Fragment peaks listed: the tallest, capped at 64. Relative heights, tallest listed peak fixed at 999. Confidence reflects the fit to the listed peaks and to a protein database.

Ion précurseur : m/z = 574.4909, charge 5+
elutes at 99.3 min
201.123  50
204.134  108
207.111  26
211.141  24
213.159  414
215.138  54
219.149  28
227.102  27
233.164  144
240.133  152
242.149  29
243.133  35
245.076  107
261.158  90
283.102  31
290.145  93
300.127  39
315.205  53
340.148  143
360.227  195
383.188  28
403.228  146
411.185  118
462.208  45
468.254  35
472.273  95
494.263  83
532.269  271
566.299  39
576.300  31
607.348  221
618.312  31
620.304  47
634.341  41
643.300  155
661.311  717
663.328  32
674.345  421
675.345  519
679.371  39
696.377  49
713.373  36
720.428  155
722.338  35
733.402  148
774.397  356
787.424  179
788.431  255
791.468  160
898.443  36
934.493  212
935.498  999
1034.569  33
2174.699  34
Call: EKEIVSSHESKEDIIANNAIEEIDR
Reliability: 0.90
Modified residues: none
Monoisotopic mass: 2867.4149 Da
Precursor mass error: +1.1 ppm
Share of listed intensity explained: 32%
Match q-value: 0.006
Protein: Protein ERP4 (ERP4, Q12450)
Organism: Saccharomyces cerevisiae
Residues whose order the peaks leave open: E1-A16, D24-R25
Peak identities: {"b2-H2O": 240.133, "y2": 290.145, "int(ANN)": 300.127, "y3": 403.228, "y4": 532.269, "y5-H2O": 643.300, "y5": 661.311, "b18+++": 675.345, "y6": 774.397, "b16++": 898.443}
Further peaks fit a co-eluting peptide: IVFLGEQGVGK (2+, m/z 573.83): y2 204.134, b2 213.159, b3 360.227, y7 674.345, y8 787.424, y9 934.493

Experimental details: The sample analysed here came from Saccharomyces cerevisiae. Proteolytic enzyme: trypsin. What were the spectra measured on? Q Exactive.